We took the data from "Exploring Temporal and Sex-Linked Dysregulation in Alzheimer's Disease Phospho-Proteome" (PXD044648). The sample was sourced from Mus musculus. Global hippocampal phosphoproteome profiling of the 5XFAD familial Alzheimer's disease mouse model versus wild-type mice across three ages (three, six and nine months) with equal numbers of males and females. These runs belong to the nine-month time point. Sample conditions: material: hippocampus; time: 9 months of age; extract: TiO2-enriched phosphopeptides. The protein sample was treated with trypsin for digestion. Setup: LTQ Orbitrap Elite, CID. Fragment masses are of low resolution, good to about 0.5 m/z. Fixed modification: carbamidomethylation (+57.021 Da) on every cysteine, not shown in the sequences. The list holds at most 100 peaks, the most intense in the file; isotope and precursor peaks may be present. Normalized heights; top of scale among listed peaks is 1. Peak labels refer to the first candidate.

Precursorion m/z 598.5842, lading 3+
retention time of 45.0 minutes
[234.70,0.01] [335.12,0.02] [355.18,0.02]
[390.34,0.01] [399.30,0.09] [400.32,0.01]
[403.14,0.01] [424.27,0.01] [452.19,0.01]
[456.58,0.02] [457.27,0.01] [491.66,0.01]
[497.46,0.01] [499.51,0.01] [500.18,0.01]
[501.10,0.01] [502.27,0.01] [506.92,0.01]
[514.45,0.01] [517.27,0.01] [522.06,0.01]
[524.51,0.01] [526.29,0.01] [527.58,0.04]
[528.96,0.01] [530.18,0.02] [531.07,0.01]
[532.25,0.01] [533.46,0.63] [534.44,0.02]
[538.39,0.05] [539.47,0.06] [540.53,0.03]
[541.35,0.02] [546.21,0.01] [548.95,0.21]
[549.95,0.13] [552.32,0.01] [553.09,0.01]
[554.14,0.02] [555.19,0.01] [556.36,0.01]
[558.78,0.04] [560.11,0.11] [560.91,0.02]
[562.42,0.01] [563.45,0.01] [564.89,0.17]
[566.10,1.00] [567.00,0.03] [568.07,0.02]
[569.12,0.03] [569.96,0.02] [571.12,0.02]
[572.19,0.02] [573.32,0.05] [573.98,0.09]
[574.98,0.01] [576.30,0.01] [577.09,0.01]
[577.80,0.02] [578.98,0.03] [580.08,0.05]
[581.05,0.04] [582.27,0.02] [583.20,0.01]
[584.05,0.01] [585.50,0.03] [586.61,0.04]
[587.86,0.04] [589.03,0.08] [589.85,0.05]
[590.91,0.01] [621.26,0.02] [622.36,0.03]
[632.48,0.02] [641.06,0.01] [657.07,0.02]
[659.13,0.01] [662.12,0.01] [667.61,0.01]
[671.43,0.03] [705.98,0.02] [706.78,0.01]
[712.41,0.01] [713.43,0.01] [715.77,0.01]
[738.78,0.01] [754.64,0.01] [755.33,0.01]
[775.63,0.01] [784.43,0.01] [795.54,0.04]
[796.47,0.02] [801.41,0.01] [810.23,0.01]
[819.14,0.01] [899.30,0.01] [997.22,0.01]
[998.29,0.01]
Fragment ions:
566.10 parent-H3PO4+++
399.30 y6++
538.39 y8++
587.86 y9++
671.43 y10++
622.36 y10-H3PO4++
705.98 y11-H3PO4++
621.26 b5-H3PO4
Top hit: RES(ph)S(ph)VYDISEHRR (0.98)
Elemental formula: C67H110N24O30P2; Calculated mass: 1792.7295 Da; Precursor error: +0.7 ppm; Intensity explained: 31%; Bond coverage: 4 of 12; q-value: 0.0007; From protein: Glutamate receptor ionotropic, NMDA 2B (Grin2b, Q01097); Organism: Mus musculus; Measured neutral mass: 1792.731 Da